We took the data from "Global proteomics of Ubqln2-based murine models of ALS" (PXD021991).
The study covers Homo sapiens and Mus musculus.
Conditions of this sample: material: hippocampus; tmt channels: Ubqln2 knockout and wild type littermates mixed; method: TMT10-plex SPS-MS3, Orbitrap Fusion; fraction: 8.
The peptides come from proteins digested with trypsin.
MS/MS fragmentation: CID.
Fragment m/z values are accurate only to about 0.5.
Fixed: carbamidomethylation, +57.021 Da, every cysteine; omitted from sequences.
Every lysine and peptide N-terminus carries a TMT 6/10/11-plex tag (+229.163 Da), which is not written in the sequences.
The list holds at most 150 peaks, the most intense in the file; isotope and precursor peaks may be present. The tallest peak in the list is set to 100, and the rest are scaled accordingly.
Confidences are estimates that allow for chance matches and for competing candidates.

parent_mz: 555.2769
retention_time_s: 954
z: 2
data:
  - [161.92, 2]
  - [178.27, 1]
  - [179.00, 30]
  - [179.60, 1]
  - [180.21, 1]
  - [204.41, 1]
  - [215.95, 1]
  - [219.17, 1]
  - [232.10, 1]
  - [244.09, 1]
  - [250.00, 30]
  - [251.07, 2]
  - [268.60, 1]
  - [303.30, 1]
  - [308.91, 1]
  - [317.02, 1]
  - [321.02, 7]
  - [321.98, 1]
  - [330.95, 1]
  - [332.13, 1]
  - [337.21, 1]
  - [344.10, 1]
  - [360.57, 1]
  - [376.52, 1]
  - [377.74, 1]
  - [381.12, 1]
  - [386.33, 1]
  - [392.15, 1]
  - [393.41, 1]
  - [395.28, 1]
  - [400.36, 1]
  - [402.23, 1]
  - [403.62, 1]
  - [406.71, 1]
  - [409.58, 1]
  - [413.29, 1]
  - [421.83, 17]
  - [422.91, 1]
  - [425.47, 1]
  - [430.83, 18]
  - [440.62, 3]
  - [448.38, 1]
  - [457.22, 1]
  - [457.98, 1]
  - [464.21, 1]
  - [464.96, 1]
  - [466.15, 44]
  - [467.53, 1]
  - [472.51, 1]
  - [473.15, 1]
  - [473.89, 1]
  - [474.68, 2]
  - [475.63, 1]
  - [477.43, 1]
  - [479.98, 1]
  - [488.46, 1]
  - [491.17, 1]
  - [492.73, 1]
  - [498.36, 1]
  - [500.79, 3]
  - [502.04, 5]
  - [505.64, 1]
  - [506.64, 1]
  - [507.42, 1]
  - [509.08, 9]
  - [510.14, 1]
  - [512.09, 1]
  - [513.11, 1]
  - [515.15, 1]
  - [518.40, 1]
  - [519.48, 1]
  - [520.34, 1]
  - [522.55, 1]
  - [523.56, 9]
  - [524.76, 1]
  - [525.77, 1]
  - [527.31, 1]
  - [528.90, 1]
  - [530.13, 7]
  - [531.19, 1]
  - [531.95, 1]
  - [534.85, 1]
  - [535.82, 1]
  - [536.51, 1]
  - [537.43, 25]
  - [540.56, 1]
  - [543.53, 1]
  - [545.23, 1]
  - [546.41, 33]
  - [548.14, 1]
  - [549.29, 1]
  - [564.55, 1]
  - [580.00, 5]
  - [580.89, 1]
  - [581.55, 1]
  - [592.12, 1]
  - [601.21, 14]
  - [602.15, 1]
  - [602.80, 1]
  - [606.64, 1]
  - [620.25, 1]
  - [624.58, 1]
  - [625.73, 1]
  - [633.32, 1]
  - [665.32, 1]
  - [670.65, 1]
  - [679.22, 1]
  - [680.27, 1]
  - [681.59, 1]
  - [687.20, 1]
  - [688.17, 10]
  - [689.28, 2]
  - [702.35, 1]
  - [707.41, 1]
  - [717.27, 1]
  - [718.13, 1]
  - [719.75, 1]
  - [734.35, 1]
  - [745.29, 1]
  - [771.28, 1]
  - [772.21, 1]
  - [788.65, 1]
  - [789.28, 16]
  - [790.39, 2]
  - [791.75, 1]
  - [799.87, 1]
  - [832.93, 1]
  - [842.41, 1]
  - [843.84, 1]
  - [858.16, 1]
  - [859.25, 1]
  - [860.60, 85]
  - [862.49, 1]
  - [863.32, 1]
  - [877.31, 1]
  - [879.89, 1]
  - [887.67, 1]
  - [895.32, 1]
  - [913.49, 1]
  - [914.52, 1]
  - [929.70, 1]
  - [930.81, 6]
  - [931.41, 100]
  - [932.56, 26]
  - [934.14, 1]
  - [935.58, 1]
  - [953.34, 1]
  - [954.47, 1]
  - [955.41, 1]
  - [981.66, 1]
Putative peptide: SNVASTAAC
Conf.: 0.99
Runners-up: none close
Mods: only the fixed ones
Elemental formula: C41[13C]4H77N12[15N]O17S
Calculated mass: 1108.5386 Da
Matched intensity: 75%
Backbone bonds with an ion: 7 of 8
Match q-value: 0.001
Protein match: Alpha-internexin (Ina, P46660)
Location: 46-54
Organism: Mus musculus
Precursor neutral mass: 1108.539 Da
Peak labels: 931.41 (b8) | 860.60 (b7) | 546.41 (precursor-18^2) | 250.00 (y2) | 179.00 (y1) | 932.56 (b8 M+1) | 430.83 (b2) | 421.83 (y4) | 789.28 (b6) | 601.21 (b4) | 688.17 (b5) | 509.08 (y5) | 530.13 (b3) | 321.02 (y3) | 502.04 (a3) | 580.00 (y6) | 689.28 (b5 M+1) | 161.92 (y1-17) | 790.39 (b6 M+1) | 422.91 (y4 M+1) | 602.15 (b4 M+1) | 531.19 (b3 M+1) | 580.89 (y6 M+1) | 510.14 (y5 M+1)